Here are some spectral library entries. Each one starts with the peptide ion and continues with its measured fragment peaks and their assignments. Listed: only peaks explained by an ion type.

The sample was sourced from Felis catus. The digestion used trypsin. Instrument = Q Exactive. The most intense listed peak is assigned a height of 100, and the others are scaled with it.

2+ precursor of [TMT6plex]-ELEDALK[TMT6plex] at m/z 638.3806
102.056 19 immonium E
230.170 100 intact tag
331.218 4 a1
359.214 12 b1
376.276 53 y1
472.294 4 b2
489.365 7 y2
560.398 10 y3
716.367 18 b4
804.456 4 y5
917.542 3 y6
Reliability: almost certain

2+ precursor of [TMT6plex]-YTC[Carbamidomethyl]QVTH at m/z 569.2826
101.071 5 immonium Q
110.072 100 immonium H
133.043 9 immonium C(cam)
136.076 5 immonium Y
156.077 96 y1
183.113 2 VT-H2O internal
201.124 4 VT internal
230.170 51 intact tag
239.114 16 y2-H2O
257.124 25 y2
356.193 1 y3
365.238 5 a1
393.233 15 b1
466.285 2 a2
476.272 3 b2-H2O
494.283 13 b2
626.315 7 a3
654.314 20 b3
754.379 16 a4
782.371 38 b4
853.443 10 a5
881.437 13 b5
964.478 3 b6-H2O
Reliability: almost certain

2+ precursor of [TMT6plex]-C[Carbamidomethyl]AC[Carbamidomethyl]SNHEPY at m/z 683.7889
110.072 100 immonium H
136.076 6 immonium Y
182.082 6 y1
230.170 48 intact tag
279.134 37 y2
390.199 9 b1
461.237 5 b2
480.205 16 b6(2+)
621.262 8 b3
708.298 7 b4
794.347 9 a5
822.346 49 b5
1088.441 6 b7
Reliability: almost certain